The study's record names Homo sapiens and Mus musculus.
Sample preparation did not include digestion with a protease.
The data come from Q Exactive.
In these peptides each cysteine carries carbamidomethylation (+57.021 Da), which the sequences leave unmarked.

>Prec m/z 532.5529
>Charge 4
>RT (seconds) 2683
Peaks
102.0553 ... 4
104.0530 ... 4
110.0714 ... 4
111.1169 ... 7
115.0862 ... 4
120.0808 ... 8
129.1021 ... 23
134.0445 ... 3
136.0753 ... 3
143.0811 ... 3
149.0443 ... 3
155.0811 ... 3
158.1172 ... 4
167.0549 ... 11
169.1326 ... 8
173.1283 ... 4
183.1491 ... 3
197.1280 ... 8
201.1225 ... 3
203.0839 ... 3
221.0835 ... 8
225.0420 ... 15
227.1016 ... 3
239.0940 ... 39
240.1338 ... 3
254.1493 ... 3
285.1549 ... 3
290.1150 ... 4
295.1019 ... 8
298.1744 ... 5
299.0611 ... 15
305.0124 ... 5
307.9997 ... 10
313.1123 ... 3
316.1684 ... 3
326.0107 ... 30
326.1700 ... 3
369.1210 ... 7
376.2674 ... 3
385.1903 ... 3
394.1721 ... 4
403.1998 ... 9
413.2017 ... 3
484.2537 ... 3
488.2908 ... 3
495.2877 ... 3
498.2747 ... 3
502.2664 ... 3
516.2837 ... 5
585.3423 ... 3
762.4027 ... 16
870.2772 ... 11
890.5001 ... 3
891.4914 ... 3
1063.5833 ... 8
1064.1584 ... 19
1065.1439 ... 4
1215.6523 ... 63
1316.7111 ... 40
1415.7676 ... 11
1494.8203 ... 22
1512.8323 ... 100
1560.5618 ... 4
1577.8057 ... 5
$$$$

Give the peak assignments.
immonium E 102.0553
immonium M 104.0530
internal-VP-CO 169.1326
a2 173.1283
internal-VP 197.1280
b2 201.1225
internal-AM 203.0839
internal-PE 227.1016
b3-H2O 254.1493
internal-SAM 290.1150
internal-PVT 298.1744
internal-AML 316.1684
internal-PEV 326.1700
b4-H2O 385.1903
b4 403.1998
a5 488.2908
y9++ 495.2877
b5-H2O 498.2747
b5 516.2837
y7 762.4027
y8 890.5001
y11 1215.6523
y12 1316.7111
y13 1415.7676
y14-H2O 1494.8203
y14 1512.8323

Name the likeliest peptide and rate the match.
LSAMLVPVTPEVKPKRTSSS (near certain, 99%)

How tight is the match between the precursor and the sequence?
Calculated m/z: 532.5515; error: +2.6 ppm.

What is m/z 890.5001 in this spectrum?
Assignment for m/z 890.5001: y8, i.e. the last 8 residues (KPKRTSSS), charge 1+.